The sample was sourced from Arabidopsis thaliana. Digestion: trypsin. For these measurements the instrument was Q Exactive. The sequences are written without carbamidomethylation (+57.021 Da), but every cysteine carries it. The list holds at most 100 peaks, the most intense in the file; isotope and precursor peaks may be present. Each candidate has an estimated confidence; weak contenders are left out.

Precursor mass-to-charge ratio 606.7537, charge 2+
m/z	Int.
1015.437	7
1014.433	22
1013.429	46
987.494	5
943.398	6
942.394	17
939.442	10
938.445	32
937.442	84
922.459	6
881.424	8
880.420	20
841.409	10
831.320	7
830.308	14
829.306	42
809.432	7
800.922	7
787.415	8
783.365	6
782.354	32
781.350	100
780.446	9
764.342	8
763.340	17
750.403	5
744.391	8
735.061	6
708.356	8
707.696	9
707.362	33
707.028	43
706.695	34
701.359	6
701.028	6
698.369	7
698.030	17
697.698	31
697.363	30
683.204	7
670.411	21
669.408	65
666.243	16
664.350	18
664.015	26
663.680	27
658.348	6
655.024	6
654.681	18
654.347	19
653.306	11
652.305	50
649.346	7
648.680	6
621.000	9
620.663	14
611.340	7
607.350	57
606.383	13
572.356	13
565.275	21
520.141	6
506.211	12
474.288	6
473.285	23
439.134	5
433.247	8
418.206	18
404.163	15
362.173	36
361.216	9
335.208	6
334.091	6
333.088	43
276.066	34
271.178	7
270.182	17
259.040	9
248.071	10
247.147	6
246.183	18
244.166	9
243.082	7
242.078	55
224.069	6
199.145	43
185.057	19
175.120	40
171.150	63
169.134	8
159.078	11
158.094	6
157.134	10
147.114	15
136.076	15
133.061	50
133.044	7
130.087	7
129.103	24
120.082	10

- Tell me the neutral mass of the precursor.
  It comes to 1211.493 Da, via (m/z − 1.00728) × 2.

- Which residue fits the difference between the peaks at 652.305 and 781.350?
  Gap: 129.045 | Match: glutamate (E) | Residue mass: 129.043

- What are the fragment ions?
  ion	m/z
y1 +R	175.120
y4 +GAD	418.206
y5 +F	565.275
y6 +S	652.305
y7 +E	781.350
y8 +V	880.420
y9 +G	937.442
b2 +DC	276.066
b3 +G	333.088
y1-NH3	158.094
y7-H2O	763.340
a2	248.071
Imm-F	120.082
Imm-C(cam)	133.044
b3 13C	334.091
y6 13C	653.306
y7-H2O 13C	764.342
y7 13C	782.354
y8 13C	881.424
y9 13C	938.445
y9 13C2	939.442

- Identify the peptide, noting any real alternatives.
  DCGVESFGADR (0.99)